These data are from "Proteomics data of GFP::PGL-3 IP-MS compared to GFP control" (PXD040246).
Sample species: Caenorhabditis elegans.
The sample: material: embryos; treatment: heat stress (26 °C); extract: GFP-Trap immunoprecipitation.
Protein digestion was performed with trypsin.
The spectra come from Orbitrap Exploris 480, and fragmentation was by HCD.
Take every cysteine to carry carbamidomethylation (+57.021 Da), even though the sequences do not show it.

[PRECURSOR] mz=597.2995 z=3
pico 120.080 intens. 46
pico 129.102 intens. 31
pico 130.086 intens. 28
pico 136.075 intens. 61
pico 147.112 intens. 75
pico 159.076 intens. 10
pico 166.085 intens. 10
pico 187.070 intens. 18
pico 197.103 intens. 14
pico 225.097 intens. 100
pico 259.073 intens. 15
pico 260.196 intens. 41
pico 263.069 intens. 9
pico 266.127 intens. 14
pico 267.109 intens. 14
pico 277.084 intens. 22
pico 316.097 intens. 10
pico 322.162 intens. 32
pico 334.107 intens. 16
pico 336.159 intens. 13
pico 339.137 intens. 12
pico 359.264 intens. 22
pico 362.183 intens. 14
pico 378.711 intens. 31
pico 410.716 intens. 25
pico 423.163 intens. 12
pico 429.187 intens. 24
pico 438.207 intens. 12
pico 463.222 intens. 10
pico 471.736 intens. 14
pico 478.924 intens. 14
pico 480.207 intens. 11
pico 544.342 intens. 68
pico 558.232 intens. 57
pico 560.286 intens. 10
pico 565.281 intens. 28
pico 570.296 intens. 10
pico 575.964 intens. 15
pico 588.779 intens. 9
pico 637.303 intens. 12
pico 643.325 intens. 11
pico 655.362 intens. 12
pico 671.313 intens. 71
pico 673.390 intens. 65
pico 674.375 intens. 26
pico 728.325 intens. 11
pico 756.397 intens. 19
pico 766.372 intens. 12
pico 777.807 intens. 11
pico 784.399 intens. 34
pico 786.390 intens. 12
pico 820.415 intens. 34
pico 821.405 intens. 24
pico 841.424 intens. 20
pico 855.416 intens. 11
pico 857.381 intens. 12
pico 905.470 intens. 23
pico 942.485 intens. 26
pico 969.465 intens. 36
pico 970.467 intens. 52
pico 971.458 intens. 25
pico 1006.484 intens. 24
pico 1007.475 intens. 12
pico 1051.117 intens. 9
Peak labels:
y1	147.112
y2	260.196
y3	359.264
y5	544.342
y6	673.390
y7	820.415
y7^2+	410.716
y9	1006.484
y10^2+	560.286
b3	429.187
b4	558.232
b5	671.313
b5^2+	336.159
b6	784.399
b7	841.424
b8	970.467
y1-H2O	129.102
y1-NH3	130.086
y9-CH4SO	942.485
a6	756.397
p-CH4SO^3+	575.964
internal GE-CO	159.076
internal GE	187.070
internal EM[+15.9949]-H2O	259.073
internal HE	267.109
internal EM[+15.9949]	277.084
internal GEM[+15.9949]-H2O	316.097
internal GEM[+15.9949]	334.107
Y immonium	136.075
Proposed peptide: YQHEILGEM[+15.9949]EGQVLK
Probability: 0.99
Modified residues: oxidation on M9 | Error: +2.8 ppm | Intensity explained: 58% | Measured neutral mass: 1788.877 Da